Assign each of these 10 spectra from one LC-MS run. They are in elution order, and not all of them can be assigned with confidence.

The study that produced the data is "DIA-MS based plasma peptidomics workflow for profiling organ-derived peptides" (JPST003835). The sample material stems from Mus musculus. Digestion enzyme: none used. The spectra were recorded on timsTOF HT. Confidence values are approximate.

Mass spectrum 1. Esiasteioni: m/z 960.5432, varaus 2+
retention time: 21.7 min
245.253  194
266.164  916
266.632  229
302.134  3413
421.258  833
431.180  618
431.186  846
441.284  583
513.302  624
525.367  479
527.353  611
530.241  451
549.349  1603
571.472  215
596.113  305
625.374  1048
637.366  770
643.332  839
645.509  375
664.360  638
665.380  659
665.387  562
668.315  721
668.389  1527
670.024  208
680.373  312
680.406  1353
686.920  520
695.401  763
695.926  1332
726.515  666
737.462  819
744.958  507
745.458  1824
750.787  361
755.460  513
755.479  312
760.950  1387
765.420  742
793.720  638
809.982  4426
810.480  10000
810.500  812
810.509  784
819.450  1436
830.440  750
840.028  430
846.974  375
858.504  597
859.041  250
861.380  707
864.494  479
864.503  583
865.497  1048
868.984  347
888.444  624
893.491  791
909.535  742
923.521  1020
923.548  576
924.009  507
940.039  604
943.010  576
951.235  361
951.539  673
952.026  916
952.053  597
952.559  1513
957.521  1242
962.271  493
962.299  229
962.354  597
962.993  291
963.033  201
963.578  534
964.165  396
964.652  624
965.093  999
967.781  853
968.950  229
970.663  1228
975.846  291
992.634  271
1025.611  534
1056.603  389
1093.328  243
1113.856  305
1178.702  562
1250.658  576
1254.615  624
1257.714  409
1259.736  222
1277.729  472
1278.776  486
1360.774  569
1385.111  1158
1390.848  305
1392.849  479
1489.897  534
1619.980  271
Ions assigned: y3 +PEG = 302.134, y4 +E = 431.180, y5 +V = 530.241, y6 +I = 643.332, y9 +KSV = 957.521, y10 +V = 1056.603, b4 = 421.258, b5 +K = 549.349, b7 +DT = 765.420, b8 +V = 864.494, b9 +V = 963.578, b11 +KS = 1178.702, b13 +VI = 1390.848, b13^2 = 695.926, b14 +V = 1489.897, b14^2 = 745.458, b15^2 +E = 809.982, b16^2 +P = 858.504, b12-H2O = 1259.736, b13-H2O^2 = 686.920, p-H2O^2 = 951.539, p-NH3^2 = 952.026
Candidate: ALVHKDTVVKSVIVEPEG, confident
From protein: Pregnancy zone protein (Pzp, Q61838); Residues: 904-921; Stretches of unproven order: A1-H4, D6-T7, K10-S11, E17-G18

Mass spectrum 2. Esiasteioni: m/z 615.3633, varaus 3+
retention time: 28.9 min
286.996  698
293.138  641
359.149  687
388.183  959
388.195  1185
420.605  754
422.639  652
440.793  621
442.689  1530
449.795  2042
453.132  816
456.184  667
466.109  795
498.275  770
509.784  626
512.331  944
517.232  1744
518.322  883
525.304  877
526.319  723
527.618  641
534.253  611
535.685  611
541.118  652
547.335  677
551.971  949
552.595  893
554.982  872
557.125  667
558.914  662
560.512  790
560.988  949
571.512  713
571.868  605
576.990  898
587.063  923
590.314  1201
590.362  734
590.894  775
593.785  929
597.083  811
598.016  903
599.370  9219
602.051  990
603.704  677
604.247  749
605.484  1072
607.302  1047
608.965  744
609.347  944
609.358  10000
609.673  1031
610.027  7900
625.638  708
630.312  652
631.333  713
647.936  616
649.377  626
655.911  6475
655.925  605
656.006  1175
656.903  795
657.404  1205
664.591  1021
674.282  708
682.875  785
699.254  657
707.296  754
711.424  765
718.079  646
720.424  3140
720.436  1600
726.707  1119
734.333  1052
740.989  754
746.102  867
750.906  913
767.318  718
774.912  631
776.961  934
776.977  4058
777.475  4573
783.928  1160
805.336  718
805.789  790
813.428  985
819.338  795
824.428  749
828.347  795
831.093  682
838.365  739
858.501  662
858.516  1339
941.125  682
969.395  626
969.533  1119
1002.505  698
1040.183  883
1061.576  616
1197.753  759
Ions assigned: y8^2 = 449.795, y11 +GLE = 1197.753, y11^2 = 599.370, y12^2 +I = 655.911, y13^2 +E = 720.436, y14^2 +L = 776.977, y14^3 = 518.322, y15^2 +Y = 858.501, b4 = 534.253, y8-H2O^2 = 440.793, y11-H2O^2 = 590.362, y13-H2O^2 = 711.424, b3-NH3 = 388.183, b4-NH3 = 517.232, b5-NH3 = 630.312, b14-H2O^2 = 783.928, p-H2O^3 = 609.358, p-NH3^3 = 609.673, y14^2+i = 777.475
Candidate: QYLEIGLEPRTGVKLK, probable
From protein: Carboxylesterase 3A (Ces3a, Q63880); Residues: 525-540; Stretches of unproven order: G6-E8, P9-K16

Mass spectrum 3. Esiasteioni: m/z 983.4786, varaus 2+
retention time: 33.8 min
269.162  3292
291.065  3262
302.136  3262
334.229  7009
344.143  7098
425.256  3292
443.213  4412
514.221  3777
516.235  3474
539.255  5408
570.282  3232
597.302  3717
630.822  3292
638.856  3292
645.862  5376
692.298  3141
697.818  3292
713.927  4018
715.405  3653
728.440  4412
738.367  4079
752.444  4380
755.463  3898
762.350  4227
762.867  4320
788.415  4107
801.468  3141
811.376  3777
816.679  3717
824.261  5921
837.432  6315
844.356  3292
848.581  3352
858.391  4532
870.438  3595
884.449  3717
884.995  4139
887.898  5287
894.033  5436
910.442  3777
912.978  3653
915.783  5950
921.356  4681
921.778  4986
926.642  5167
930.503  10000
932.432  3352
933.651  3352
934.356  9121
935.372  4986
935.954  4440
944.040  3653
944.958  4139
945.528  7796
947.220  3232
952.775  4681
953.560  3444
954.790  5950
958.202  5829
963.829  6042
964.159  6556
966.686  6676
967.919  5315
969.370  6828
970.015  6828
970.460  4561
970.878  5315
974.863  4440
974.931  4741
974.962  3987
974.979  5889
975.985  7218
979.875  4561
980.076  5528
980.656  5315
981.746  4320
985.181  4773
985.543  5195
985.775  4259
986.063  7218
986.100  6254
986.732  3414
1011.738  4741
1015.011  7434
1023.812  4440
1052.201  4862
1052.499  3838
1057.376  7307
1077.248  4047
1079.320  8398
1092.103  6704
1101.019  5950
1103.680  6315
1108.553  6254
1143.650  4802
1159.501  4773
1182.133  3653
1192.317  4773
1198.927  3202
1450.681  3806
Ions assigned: y2 +LH = 269.162, y11 = 1108.553, b3 +EDV = 344.143, b4 +V = 443.213, b9 = 858.391, p-NH3^2 = 974.962
Candidate: EDVVATGADPSELEGGGLLH, possible

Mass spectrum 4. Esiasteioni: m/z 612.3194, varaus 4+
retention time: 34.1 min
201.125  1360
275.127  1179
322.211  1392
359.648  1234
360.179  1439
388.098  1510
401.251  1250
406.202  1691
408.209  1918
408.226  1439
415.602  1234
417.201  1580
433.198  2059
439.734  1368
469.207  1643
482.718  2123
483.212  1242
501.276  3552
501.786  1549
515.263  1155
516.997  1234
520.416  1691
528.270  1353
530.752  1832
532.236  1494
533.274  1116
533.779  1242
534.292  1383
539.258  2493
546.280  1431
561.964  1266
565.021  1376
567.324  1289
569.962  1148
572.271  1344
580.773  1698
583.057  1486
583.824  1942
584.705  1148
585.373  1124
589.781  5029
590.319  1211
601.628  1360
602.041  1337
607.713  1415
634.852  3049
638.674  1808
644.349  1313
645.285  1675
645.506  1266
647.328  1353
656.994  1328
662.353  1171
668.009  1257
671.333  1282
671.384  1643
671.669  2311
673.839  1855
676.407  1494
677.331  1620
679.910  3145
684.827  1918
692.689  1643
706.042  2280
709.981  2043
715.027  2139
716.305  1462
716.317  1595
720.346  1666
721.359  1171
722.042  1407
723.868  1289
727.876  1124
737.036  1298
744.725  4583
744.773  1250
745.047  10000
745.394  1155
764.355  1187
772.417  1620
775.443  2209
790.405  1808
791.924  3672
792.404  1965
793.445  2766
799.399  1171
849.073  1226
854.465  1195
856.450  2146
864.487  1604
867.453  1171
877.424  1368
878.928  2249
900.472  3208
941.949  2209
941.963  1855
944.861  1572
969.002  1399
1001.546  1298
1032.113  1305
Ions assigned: y7 = 793.445, y8 +A = 864.487, y9 +H = 1001.546, y9^2 = 501.276, y12^2 +PAV = 634.852, y17^2 = 900.472, y18^2 +H = 969.002, y21^3 +ASH = 744.725, b6 = 647.328, b8^2 +PA = 408.209, b10^2 +DF = 539.258, b11^2 +T = 589.781, b13^2 +PA = 673.839, b15^3 +VH = 528.270, b19^3 = 656.994, y7-H2O = 775.443, b11-H2O^2 = 580.773, int ASHH = 433.198
Candidate: TLASHHPADFTPAVHASLDKFLA, possible; alternatively TLASHHPADFTPAVHASLDKFIA, possible
Mass alone cannot separate the I and L versions.

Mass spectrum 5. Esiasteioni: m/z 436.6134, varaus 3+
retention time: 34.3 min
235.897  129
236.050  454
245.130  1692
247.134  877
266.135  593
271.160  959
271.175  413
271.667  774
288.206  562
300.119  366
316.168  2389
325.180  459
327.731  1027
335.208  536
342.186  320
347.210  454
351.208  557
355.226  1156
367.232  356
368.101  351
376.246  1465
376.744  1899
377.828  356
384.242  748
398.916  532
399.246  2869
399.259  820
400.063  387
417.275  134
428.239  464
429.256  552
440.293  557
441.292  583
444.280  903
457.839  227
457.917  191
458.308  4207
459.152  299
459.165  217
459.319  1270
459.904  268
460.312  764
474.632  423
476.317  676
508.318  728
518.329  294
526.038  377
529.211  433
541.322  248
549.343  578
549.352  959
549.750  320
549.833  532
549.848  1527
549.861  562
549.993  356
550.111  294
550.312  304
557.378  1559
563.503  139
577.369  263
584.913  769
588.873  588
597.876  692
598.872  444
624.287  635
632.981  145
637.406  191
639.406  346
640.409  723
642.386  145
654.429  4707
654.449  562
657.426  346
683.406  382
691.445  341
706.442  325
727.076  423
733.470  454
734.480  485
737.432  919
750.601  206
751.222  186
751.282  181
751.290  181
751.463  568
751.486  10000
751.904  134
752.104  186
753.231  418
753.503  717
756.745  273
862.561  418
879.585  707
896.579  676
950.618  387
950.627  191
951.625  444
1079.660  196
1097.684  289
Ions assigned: y2 +LR = 288.206, y4 +GL = 458.308, y5 +V = 557.378, y6 +P = 654.429, y7 +P = 751.486, y7^2 = 376.246, y8 +K = 879.585, y8^2 = 440.293, y9 +A = 950.618, y10 +F = 1097.684, y10^2 = 549.343, y11^2 +P = 597.876, y11^3 = 398.916, b4 = 429.256, b7 +KPP = 751.463, y2-NH3 = 271.175, y6-NH3 = 637.406, y8-NH3 = 862.561, int PFA = 316.168, int FAK = 347.210, int PPVGLL = 577.369, y9+i = 951.625
Candidate: IPFAKPPVGLLR, confident
From protein: Pyrethroid hydrolase Ces2a (Ces2a, Q8QZR3); Residues: 61-72; Stretches of unproven order: G9-L10, L11-R12

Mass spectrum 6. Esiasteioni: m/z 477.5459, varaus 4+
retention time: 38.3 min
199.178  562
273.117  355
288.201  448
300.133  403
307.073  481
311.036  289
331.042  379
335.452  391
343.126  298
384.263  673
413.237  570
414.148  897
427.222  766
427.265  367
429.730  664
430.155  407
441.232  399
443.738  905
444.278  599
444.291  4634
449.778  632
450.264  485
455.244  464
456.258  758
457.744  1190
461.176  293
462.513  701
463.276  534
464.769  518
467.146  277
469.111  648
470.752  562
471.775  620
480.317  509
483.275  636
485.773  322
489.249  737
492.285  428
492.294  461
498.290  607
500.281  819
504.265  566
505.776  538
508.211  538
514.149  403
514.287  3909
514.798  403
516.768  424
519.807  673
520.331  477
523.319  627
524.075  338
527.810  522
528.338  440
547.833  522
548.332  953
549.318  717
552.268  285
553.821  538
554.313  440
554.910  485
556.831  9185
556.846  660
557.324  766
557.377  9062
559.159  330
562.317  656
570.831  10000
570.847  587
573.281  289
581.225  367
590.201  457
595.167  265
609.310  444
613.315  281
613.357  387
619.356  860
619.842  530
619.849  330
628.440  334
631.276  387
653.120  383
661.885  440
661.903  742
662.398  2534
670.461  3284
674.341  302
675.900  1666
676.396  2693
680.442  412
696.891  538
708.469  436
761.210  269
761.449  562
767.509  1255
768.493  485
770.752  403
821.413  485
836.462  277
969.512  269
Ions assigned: y2 +LR = 288.201, y4 +GV = 444.291, y5 +L = 557.377, y6 +I = 670.461, y7 +P = 767.509, y7^2 = 384.263, b4 = 528.338, b8^2 = 485.773, b9^2 +G = 514.287, b10^2 +L = 570.831, b11^2 +P = 619.356, b11^3 = 413.237, b12^2 +I = 675.900, y4-NH3 = 427.265, b9-NH3^2 = 505.776, b10-NH3^2 = 562.317, int PILGV = 480.317, b12^2+i = 676.396
Candidate: RRSKAEELGLPILGVLR, confident
Stretches of unproven order: R1-K4, A5-L8, G14-V15, L16-R17

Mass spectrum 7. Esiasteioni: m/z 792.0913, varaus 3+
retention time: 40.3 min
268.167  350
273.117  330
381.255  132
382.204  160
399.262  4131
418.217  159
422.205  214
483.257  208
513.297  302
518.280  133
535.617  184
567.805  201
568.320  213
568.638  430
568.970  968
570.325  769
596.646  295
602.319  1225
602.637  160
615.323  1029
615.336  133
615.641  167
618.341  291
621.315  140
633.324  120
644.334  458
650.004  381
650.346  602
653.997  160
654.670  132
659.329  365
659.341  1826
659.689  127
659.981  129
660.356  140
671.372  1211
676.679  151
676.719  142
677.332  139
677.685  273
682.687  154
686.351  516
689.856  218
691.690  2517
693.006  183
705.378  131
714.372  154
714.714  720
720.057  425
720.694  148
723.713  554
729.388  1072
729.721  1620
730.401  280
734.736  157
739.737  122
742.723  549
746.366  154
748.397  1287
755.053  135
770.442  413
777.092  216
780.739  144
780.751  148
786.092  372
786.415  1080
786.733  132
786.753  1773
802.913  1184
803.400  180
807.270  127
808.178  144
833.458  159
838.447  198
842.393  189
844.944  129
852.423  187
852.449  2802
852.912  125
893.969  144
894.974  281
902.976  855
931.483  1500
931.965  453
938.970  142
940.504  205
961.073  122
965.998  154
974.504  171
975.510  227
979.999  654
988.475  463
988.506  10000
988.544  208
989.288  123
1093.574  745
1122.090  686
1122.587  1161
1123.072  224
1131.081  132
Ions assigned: y4 = 399.262, y5 +N = 513.297, y6 +G = 570.325, y7 +T = 671.372, y8 +V = 770.442, b3 +NFR = 418.217, b5 +SI = 618.341, b6 +S = 705.378, b7 +K = 833.458, b9^2 +AM = 518.280, b10^2 +V = 567.805, b14^2 = 746.366, b15^2 +L = 802.913, b16^2 +V = 852.449, b17^2 +T = 902.976, b18^2 +G = 931.483, b19^2 +N = 988.506, b21^2 +PL = 1093.574, b22^2 +G = 1122.090, b17-H2O^2 = 893.969, b19-NH3^2 = 979.999, p-H2O^3 = 786.092, p-NH3^3 = 786.415, int PLG = 268.167, int TGN = 273.117, p-NH3^3+i = 786.753, b22^2+i = 1122.587
Candidate: NFRSISKAMVENGGLVTGNPLGI, confident
From protein: Very long-chain specific acyl-CoA dehydrogenase, mitochondrial (Acadvl, P50544); Residues: 634-656; Stretches of unproven order: N1-R3, S4-I5, A8-M9, E11-G14, P20-L21

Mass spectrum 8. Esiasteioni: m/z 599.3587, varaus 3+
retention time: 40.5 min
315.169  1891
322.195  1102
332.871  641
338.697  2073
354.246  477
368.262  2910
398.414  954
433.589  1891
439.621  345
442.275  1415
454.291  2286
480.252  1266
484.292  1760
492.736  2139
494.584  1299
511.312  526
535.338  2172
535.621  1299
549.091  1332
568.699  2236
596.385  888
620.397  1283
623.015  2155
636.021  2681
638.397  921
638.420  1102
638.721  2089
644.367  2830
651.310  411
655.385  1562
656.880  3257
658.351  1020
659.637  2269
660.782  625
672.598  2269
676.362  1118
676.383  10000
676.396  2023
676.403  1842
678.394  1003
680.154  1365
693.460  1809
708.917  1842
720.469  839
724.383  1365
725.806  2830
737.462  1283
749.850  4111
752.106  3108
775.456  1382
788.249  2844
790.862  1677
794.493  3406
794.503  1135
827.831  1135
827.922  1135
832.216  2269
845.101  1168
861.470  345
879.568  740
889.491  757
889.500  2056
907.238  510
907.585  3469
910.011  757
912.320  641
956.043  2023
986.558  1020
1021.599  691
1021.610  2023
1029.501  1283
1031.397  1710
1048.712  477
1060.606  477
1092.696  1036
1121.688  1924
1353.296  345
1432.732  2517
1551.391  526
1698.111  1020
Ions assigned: y6 = 676.383, y6^2 = 338.697, y7 +V = 775.456, y8 +N = 889.491, b6 = 638.397, b7 +V = 737.462, b8 +G = 794.493, b9 +L = 907.585, b9^2 = 454.291, b10 +N = 1021.610, b10^2 = 511.312, y13-H2O^2 = 656.880, b6-H2O = 620.397
Candidate: RPLVATVGLNVPASVRF, probable
From protein: Cytochrome b-c1 complex subunit Rieske, mitochondrial (Uqcrfs1, Q9CR68); Residues: 62-78; Stretches of unproven order: R1-T6, P12-F17

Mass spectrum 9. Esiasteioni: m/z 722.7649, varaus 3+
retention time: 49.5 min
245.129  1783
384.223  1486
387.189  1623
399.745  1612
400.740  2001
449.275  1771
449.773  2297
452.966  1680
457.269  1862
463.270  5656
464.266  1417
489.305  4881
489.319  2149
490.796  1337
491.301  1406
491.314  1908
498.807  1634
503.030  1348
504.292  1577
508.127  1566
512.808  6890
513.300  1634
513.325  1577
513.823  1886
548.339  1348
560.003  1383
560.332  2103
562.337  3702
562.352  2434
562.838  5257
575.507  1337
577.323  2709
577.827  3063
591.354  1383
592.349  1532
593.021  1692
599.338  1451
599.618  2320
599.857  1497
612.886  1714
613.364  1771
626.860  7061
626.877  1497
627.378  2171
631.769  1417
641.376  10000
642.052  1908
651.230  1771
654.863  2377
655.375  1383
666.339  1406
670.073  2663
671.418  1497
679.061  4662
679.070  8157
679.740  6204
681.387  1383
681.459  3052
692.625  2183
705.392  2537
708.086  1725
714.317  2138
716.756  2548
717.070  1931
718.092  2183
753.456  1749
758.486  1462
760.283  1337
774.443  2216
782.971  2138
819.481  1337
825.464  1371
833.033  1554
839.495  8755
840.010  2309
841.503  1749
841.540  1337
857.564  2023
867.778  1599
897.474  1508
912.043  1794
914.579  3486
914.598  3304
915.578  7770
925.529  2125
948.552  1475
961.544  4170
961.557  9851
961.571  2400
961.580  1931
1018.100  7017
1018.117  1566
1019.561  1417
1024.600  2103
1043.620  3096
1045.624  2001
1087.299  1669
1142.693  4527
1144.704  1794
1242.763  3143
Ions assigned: y4 = 489.305, y6 +RI = 758.486, y7 +V = 857.564, y8 +G = 914.579, y9 +E = 1043.620, y10 +V = 1142.693, b5 = 599.338, b8 +NIV = 925.529, b8^2 = 463.270, b9 +V = 1024.600, b9^2 = 512.808, b10^2 +V = 562.337, b11^2 +E = 626.860, b12^2 +G = 655.375, b15^2 +VRI = 839.495, b17^2 +PF = 961.557, b18^2 +L = 1018.100, y8-NH3^2 = 449.275, y10-H2O^2 = 562.838, y15-NH3^2 = 840.010, b9-NH3^2 = 504.292, b14-NH3^2 = 774.443, p-H2O^3 = 716.756
Candidate: KPNMKNIVVVEGVRIPFLL, confident
From protein: Trifunctional enzyme subunit beta, mitochondrial (Hadhb, Q99JY0); Residues: 49-67; Stretches of unproven order: K1-K5, N6-V8, R14-I15, P16-F17

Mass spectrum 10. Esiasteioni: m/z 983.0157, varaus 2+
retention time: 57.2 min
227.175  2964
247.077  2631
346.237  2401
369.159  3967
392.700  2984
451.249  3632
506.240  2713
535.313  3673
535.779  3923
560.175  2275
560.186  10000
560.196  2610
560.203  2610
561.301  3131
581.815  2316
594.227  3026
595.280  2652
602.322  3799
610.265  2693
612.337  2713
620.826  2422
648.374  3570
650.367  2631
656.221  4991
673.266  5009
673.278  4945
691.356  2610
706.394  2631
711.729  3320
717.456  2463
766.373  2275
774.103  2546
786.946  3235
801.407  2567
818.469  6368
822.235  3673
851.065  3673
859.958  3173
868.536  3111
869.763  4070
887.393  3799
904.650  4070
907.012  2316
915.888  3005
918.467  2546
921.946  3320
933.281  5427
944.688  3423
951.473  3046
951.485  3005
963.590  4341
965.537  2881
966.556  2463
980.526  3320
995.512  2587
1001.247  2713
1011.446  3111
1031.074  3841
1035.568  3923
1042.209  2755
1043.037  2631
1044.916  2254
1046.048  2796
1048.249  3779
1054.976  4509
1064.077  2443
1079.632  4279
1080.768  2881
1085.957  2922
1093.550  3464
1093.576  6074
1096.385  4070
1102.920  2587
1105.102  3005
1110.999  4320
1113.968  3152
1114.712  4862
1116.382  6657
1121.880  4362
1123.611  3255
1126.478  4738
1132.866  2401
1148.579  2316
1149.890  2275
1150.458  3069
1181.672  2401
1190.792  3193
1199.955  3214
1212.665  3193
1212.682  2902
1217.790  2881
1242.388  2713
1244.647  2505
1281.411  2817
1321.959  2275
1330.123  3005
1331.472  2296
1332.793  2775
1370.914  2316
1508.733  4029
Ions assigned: y6 = 648.374, y8 +GL = 818.469, y9 +F = 965.537, b5 = 560.186, b6 +I = 673.266, b8 +IT = 887.393
Candidate: [Gln->pyro-Glu]-QAMMDIITLFGLTANSKK, probable
From protein: Carnitine O-palmitoyltransferase 1, liver isoform (Cpt1a, P97742); Residues: 756-773; Stretches of unproven order: Q1-D5, I7-T8, G11-L12, T13-K18